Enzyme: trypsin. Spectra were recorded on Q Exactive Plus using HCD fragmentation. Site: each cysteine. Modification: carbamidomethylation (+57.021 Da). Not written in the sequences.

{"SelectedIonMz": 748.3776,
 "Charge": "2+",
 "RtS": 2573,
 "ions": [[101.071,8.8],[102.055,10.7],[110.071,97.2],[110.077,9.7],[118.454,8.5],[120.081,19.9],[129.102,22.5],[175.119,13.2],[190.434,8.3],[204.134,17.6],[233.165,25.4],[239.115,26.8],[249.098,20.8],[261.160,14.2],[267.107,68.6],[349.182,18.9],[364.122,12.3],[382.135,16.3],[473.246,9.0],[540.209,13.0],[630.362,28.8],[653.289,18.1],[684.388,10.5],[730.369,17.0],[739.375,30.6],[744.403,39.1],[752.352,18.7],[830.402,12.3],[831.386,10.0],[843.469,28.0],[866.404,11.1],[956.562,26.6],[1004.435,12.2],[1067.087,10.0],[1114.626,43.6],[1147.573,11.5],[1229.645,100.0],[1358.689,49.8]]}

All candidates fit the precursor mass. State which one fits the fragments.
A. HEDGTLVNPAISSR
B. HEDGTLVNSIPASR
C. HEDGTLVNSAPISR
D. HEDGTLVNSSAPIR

A = HEDGTLVNPAISSR. Matched ions (b and y): 16 for A, 14 for B, 14 for C and 14 for D.

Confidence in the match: high, 99%
What each peak is:
- 102.055: Imm-E
- 110.071: Imm-H
- 175.119: y1
- 239.115: a2
- 249.098: b2-H2O
- 267.107: b2
- 349.182: y3
- 364.122: b3-H2O
- 382.135: b3
- 540.209: b5
- 630.362: y6
- 653.289: b6
- 739.375: p-H2O^2
- 744.403: y7
- 752.352: b7
- 843.469: y8
- 866.404: b8
- 956.562: y9
- 1114.626: y11
- 1147.573: b11
- 1229.645: y12
- 1358.689: y13